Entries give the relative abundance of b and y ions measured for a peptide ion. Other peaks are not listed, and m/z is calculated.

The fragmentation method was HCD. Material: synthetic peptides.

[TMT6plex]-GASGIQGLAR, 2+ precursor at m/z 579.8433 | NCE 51
(175.119, 56) <y1>
(246.156, 8) <y2>
(287.192, 19) <b1>
(358.229, 16) <b2>
(359.240, 3) <y3>
(416.262, 6) <y4>
(445.261, 26) <b3>
(502.282, 100) <b4>
(544.320, 4) <y5>
(615.366, 30) <b5>
(657.404, 1) <y6>
(714.426, 3) <y7>
(743.425, 16) <b6>
(800.446, 10) <b7>
(801.458, 5) <y8>
(872.495, 1) <y9>

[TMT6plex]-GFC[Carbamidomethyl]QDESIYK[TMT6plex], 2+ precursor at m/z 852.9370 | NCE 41
(287.192, 54) <b1>
(376.276, 89) <y1>
(434.260, 43) <b2>
(539.339, 96) <y2>
(594.291, 27) <b3>
(652.423, 22) <y3>
(722.349, 26) <b4>
(739.455, 30) <y4>
(837.376, 100) <b5>
(868.498, 37) <y5>
(966.419, 54) <b6>
(983.525, 6) <y6>
(1053.451, 77) <b7>
(1166.535, 24) <b8>
(1329.598, 8) <b9>

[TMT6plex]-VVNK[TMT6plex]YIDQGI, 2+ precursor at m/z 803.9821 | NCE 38
(132.102, 1) <y1>
(317.182, 1) <y3>
(329.239, 25) <b1>
(428.307, 14) <b2>
(531.839, 30) <b5 2+>
(542.350, 6) <b3>
(588.381, 15) <b6 2+>
(645.895, 100) <b7 2+>
(709.924, 17) <b8 2+>
(738.435, 12) <b9 2+>
(899.608, 3) <b4>
(1062.671, 3) <b5>
(1065.614, 3) <y7>
(1179.657, 4) <y8>
(1278.725, 7) <y9>
(1290.782, 2) <b7>

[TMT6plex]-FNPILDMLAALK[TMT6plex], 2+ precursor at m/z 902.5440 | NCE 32
(376.276, 100) <y1>
(377.239, 48) <b1>
(489.360, 36) <y2>
(491.282, 96) <b2>
(560.397, 21) <y3>
(588.334, 9) <b3>
(631.434, 32) <y4>
(701.418, 24) <b4>
(744.518, 21) <y5>
(814.502, 18) <b5>
(875.559, 49) <y6>
(929.529, 53) <b6>
(990.586, 26) <y7>
(1060.570, 14) <b7>
(1103.670, 30) <y8>
(1173.654, 28) <b8>
(1244.691, 22) <b9>
(1313.806, 75) <y10>
(1315.728, 21) <b10>
(1427.849, 19) <y11>
(1428.812, 25) <b11>